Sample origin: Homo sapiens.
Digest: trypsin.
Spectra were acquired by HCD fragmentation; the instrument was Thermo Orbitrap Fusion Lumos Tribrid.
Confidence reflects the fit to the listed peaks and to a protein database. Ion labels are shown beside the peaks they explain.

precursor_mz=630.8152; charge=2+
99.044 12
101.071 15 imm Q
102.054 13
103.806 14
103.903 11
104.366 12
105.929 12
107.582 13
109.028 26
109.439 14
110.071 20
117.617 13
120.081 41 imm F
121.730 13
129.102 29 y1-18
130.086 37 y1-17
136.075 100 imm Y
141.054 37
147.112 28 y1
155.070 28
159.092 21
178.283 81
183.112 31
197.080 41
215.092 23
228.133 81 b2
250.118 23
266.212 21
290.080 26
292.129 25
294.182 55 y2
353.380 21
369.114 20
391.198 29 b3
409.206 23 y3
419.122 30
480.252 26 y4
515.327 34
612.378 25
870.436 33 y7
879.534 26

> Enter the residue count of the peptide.
A total of 10 residues.

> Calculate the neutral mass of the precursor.
1259.616 Da, i.e. (m/z − 1.00728) × 2.

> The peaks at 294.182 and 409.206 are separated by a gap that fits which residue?
The spacing comes out at 115.024. That corresponds to aspartate (D), residue mass 115.027.

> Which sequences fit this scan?
1) INYYQVADFK 0.99

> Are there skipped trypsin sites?
No missed cleavages.

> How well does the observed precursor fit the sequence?
Computed m/z 630.8166, giving -2.2 ppm error.